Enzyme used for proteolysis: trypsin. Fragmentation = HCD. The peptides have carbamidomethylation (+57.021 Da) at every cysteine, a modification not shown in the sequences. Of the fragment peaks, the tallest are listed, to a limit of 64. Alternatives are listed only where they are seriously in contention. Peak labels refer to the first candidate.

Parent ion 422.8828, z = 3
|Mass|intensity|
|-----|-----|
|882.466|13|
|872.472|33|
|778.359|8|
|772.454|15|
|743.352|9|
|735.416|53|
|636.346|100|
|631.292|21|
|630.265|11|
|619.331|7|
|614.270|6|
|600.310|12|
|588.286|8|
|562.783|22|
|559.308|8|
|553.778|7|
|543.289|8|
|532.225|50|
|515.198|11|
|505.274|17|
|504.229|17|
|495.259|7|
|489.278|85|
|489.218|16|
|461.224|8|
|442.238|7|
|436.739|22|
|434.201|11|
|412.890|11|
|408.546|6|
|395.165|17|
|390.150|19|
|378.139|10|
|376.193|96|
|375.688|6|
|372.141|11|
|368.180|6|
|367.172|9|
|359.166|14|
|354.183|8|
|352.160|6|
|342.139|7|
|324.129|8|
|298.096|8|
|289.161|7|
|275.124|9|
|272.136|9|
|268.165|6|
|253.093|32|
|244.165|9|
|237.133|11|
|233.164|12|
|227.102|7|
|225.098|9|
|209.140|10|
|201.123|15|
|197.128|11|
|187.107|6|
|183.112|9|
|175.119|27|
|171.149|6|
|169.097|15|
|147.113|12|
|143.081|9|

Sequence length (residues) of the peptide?
Length: 10 residues.

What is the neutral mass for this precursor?
The neutral mass is 1265.627 Da, from (m/z − 1.00728) × 3.

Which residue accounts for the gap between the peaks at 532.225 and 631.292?
Gap: 99.067 | Match: valine (V) | Residue mass: 99.068

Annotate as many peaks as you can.
ion	m/z
b(1)	143.081
y(1)	175.119
int IS-H2O	183.112
int IS	201.123
int HV-CO	209.140
int DH-CO	225.098
int HV	237.133
int DH	253.093
y(2)-NH3	272.136
int HH	275.124
y(2)	289.161
y(3)-NH3	359.166
a(3)	367.172
y(3)	376.193
int DHH	390.150
b(3)	395.165
y(7)++	436.739
int DHHV	489.218
y(4)	489.278
a(4)	504.229
y(8)++	505.274
b(4)	532.225
y(9)-H2O++	553.778
y(9)++	562.783
b(5)	631.292
y(5)	636.346
y(6)	735.416
b(6)	778.359
y(7)	872.472

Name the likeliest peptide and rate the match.
[+43.0058]-VDHHVFISNR
Match confidence: 99%

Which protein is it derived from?
Zinc finger protein 638 (ZNF638, Q14966), residues 1034 to 1043.